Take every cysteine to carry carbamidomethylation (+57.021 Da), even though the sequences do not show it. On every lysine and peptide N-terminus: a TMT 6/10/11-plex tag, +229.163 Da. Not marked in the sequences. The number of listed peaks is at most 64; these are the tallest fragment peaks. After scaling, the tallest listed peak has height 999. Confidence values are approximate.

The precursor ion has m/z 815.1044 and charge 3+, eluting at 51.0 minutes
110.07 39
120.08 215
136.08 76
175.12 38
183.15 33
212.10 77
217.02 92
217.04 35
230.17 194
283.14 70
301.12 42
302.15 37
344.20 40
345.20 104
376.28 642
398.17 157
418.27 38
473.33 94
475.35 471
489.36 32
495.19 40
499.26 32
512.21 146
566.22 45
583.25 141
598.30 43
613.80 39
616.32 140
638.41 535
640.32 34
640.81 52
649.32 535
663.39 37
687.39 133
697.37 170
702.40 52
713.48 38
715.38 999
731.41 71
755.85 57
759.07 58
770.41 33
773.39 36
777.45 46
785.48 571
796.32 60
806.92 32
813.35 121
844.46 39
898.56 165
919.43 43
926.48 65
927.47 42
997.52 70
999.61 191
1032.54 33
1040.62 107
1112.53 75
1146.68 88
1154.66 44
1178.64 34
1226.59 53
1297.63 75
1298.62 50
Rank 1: DPSSVPNADNAFTLFYVK (confidence 99%)
Modifications: only the fixed ones
Formula: C107[13C]8H173N23[15N]2O33
Precursor error: +3.1 ppm
Intensity explained: 70%
Backbone bonds with an ion: 13 of 17
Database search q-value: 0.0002
Neutral mass: 2442.291 Da
Residues the ladder does not order: P2-S4, P6-N7, D9-N10
Peaks accounted for:
376.28 y1+
475.35 y2+
638.41 y3+
785.48 y4+
898.56 y5+
999.61 y6+
1146.68 y7+
345.20 b1+
616.32 b4+
715.38 b5+
926.48 b7+
997.52 b8+
1226.59 b10+
1297.63 b11+
598.30 b4-H2O+
697.37 b5-H2O+
687.39 a5+
212.10 PN internal
283.14 PNA internal
301.12 NAD internal
398.17 PNAD internal
512.21 PNADN internal
583.25 PNADNA internal
120.08 immonium F
136.08 immonium Y
230.17 intact tag

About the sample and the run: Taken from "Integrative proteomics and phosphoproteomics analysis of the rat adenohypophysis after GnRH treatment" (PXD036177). The sample is from Rattus norvegicus. Sample conditions: material: adenohypophysis; multiplexed conditions: negative control and GnRH (gonadorelin) treated. Digest: trypsin. Data were collected with HCD fragmentation on Q Exactive HF.